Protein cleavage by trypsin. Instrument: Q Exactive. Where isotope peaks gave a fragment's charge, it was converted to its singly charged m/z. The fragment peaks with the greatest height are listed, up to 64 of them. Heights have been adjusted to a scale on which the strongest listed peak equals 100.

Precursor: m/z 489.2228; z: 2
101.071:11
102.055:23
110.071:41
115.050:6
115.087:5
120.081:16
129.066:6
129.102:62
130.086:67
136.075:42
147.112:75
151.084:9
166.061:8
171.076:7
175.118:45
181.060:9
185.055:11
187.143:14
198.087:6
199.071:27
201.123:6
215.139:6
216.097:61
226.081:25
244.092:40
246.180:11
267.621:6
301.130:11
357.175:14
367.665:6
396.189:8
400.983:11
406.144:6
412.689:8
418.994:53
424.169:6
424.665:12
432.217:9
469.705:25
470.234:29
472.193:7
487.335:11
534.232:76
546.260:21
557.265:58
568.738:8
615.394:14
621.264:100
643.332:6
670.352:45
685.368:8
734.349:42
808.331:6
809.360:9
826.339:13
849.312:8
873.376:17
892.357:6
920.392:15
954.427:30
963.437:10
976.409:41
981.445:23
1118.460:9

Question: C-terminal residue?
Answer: Arginine, i.e. R.

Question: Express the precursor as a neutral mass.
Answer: The value is 976.431 Da, the product of (m/z − 1.00728) and 2.

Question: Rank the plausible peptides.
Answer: NELSPM(ox)DR [confident, 98%]

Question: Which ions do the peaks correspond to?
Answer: 175.118 = y1+, 534.232 = y4+, 267.621 = y4++, 621.264 = y5+, 734.349 = y6+, 244.092 = b2+, 357.175 = b3+, 470.234 = y4-CH4SO+, 557.265 = y5-CH4SO+, 670.352 = y6-CH4SO+, 226.081 = b2-H2O+, 216.097 = a2+, 102.055 = immonium E